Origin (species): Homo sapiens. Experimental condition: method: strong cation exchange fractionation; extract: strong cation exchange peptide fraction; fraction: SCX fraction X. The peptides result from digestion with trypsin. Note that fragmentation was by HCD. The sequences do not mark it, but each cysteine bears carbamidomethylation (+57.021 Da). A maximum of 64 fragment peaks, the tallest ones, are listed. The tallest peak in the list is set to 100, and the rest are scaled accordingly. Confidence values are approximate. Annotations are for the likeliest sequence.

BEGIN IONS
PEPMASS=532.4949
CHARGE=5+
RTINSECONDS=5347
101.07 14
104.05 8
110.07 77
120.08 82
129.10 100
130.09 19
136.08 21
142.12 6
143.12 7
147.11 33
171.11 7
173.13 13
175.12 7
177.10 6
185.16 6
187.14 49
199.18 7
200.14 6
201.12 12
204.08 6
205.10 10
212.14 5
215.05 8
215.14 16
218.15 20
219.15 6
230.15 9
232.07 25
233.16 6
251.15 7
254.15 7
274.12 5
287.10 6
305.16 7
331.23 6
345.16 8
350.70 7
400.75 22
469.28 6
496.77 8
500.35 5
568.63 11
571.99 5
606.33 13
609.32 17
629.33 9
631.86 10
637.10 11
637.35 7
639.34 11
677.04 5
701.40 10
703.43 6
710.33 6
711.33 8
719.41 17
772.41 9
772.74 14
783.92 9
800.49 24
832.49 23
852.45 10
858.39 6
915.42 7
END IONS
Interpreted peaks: y1 +K at 147.11, y2 +A at 218.15, y3 +I at 331.23, y7 at 703.43, y8 +P at 800.49, y8^2+ at 400.75, y9^2+ +H at 469.28, y14^2+ at 783.92, y15^2+ +H at 852.45, y15^3+ at 568.63, y16^3+ +L at 606.33, y18^3+ +VL at 677.04, y21^3+ +DGN at 772.41, b2 +LT at 215.14, b6 at 629.33, y1-H2O at 129.10, y1-NH3 at 130.09, y2-H2O at 200.14, y2-NH3 at 201.12, a2 at 187.14, internal-TK-H2O at 212.14, internal-TK at 230.15, internal-LH at 251.15, internal-DGN at 287.10, imm Q at 101.07, imm M at 104.05, imm H at 110.07, y21^3+ iso1 at 772.74
Match: LTKDGNVLLHEMQIQHPTASLIAK selected as M+1 (high, 90%)
Modifications: none | Molecular formula: C117H197N33O35S | Calculated monoisotopic mass: 2656.4371 Da | Bond coverage: 12 of 23 | Source protein: T-complex protein 1 subunit zeta (CCT6A, P40227) | Measured neutral mass: 2657.438 Da (M+1 peak) | Residues whose order the peaks leave open: L1-T2, D4-N6, V7-L8, E11-Q15, T18-L21